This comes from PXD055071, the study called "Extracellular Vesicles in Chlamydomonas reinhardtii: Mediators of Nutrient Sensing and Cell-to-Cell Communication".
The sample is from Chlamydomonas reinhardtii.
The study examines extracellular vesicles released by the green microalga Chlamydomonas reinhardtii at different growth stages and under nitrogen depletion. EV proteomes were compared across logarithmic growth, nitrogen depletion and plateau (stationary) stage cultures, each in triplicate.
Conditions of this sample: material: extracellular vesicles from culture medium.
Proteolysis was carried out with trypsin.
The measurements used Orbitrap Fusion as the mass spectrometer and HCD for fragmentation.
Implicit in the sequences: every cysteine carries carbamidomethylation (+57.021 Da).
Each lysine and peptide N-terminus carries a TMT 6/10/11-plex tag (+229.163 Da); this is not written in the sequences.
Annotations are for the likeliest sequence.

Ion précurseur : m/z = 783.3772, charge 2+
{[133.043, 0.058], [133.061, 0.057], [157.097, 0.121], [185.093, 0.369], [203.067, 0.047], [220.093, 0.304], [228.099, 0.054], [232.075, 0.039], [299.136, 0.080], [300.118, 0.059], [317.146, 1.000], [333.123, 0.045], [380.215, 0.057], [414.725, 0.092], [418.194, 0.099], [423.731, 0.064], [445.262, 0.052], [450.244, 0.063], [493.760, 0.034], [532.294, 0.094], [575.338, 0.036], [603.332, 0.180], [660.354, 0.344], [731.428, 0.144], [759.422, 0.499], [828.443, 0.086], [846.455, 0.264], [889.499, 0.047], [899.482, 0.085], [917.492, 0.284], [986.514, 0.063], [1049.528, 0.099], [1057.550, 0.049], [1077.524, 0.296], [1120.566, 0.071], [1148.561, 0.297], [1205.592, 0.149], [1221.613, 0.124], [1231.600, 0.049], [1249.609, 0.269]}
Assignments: 133.061 (y1) | 220.093 (y2) | 317.146 (y3) | 418.194 (y4) | 445.262 (b2) | 532.294 (b3) | 603.332 (b4) | 660.354 (b5) | 759.422 (b6) | 846.455 (b7) | 917.492 (b8) | 1077.524 (b9) | 1148.561 (b10) | 1249.609 (b11) | 203.067 (y2-NH3) | 299.136 (y3-H2O) | 300.118 (y3-NH3) | 828.443 (b7-H2O) | 899.482 (b8-H2O) | 1231.600 (b11-H2O) | 575.338 (a4) | 731.428 (a6) | 889.499 (a8) | 1049.528 (a9) | 1120.566 (a10) | 1221.613 (a11) | 157.097 (int GV) | 185.093 (int PS) | 232.075 (int AC) | 333.123 (int CAT) | 133.043 (immonium C(cam))
First choice: TNSAGVSACATPSN (confidence 99%)
Chemical formula: C59[13C]4H105N18[15N]O25S
Calculated mass: 1564.7354 Da
Error: +2.8 ppm
Explained intensity: 90%
Bonds covered: 12 of 13
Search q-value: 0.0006
Neutral mass: 1564.740 Da
Order taken from the database: T1-N2